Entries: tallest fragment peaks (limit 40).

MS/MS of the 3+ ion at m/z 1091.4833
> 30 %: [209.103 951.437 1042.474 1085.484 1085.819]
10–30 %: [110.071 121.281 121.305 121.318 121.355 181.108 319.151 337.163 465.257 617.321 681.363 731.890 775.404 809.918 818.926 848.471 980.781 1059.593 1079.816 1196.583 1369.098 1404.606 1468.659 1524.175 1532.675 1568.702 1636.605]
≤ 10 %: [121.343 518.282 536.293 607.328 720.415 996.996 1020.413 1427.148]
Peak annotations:
m/z 110.07: immonium H
m/z 181.11: a2
m/z 209.10: b2
m/z 319.15: b3-H2O
m/z 337.16: b3
m/z 465.26: b4
m/z 518.28: b5-H2O
m/z 536.29: b5
m/z 607.33: b6
m/z 617.32: b11^2+
m/z 681.36: b12^2+
m/z 720.42: b7
m/z 731.89: b13^2+
m/z 775.40: b14^2+
m/z 809.92: b15-H2O^2+
m/z 818.93: b15^2+
m/z 848.47: b8
m/z 1020.41: y18^2+
m/z 1085.48: precursor-H2O^3+
m/z 1085.82: precursor-NH3^3+
m/z 1196.58: b21^2+
m/z 1369.10: y24^2+
m/z 1404.61: y25^2+
m/z 1468.66: y26^2+
m/z 1524.18: y27-NH3^2+
m/z 1532.68: y27^2+
m/z 1636.61: y14
Plausible peptides:
1. HAQKAALQQQEKTSSPEEERDSEEDSGEE [0.90]
Bond coverage: 13 of 28; From protein: Uncharacterized protein (Amuc_1129, B2UR70); Protein positions: 245-273

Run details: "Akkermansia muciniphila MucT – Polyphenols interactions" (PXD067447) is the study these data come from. The sample was prepared from Akkermansia muciniphila ATCC BAA-835. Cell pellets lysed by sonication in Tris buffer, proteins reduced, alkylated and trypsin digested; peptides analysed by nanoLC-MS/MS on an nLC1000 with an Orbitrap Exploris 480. Sample details: strain: MucT (ATCC BAA-835); material: cells; medium: basal medium; treatment: vehicle control; time: 21 h. The protein sample was treated with trypsin for digestion. Which instrument and fragmentation? Orbitrap Exploris 480 and HCD.